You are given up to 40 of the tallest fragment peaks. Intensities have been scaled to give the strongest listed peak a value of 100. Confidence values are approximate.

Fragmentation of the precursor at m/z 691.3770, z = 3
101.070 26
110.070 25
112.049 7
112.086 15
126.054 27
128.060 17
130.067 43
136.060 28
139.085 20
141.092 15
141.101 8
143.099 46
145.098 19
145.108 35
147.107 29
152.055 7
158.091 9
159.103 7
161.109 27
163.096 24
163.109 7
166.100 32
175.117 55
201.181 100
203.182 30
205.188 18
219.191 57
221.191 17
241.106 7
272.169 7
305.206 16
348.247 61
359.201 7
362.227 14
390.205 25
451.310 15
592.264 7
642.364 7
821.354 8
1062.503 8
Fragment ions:
m/z 175.117: y1
m/z 101.070: imm Q
m/z 390.205: y3
m/z 112.086: imm R-NH3
m/z 362.227: b1
m/z 158.091: y1-NH3
m/z 821.354: y7
m/z 1062.503: y9
m/z 592.264: y5
Likeliest peptide: (+304.21)-GK(+304.21)SELQTQSDSQR
Estimated confidence: strong
Other possibilities: none close
Elemental formula: C71[13C]14H146N26[15N]2O31
Mass error: -1.3 ppm
Bonds covered: 6 of 12
Taxon: Drosophila melanogaster
Measured neutral mass: 2071.109 Da

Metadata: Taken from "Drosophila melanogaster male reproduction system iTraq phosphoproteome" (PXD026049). Taxonomy: Drosophila melanogaster. Recorded for this sample: material: male reproductive system (testis, accessory gland, ejaculatory duct, ejaculatory bulb); extract: TiO2 phosphopeptide enrichment; mixed conditions: Wolbachia wMel-infected and uninfected males, 3 replicates each. The protein sample was treated with trypsin for digestion. Peptides were fragmented with HCD and the spectra were recorded on Q Exactive HF.